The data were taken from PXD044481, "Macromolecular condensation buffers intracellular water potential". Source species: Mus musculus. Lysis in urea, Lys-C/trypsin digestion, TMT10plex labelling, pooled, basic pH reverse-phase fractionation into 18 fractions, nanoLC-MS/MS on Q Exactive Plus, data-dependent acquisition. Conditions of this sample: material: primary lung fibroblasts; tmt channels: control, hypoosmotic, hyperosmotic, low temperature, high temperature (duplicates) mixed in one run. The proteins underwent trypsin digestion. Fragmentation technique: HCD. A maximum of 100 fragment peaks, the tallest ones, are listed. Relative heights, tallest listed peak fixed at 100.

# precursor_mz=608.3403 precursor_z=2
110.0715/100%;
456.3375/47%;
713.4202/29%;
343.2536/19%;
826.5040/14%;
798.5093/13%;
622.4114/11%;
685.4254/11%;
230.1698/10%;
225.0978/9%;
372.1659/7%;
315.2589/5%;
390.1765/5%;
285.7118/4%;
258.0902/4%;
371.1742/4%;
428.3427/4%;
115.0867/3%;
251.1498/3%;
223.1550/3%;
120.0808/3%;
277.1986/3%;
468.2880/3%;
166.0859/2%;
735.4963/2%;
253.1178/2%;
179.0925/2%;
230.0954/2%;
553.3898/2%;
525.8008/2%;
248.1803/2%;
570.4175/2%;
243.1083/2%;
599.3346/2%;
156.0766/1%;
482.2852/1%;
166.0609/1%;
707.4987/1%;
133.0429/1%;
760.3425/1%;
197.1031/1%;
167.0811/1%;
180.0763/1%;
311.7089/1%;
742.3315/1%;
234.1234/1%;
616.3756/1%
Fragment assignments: 110.0715 [imm. H], 120.0808 [imm. F], 133.0429 [imm. C(cam)], 166.0859 [y1], 197.1031 [int(HS-CO)], 223.1550 [int(LH-CO)], 225.0978 [int(HS)], 230.0954 [int(PC[Carbamidomethyl]-CO)], 230.1698 [cleaved tag], 251.1498 [int(LH)], 253.1178 [y2], 258.0902 [int(PC[Carbamidomethyl])], 315.2589 [a1], 343.2536 [b1], 371.1742 [int(LPC[Carbamidomethyl])], 372.1659 [y3-H2O], 390.1765 [y3], 428.3427 [a2], 456.3375 [b2], 482.2852 [b6(2+)], 525.8008 [b7(2+)], 553.3898 [b3], 599.3346 [p-H2O(2+)], 685.4254 [a4], 713.4202 [b4], 742.3315 [y6-H2O], 760.3425 [y6], 798.5093 [a5], 826.5040 [b5]
Match: [TMT6plex]-LLPC[Carbamidomethyl]LHSF
Match confidence: firm
Termini: one end was not made by the enzyme
Order taken from the database: none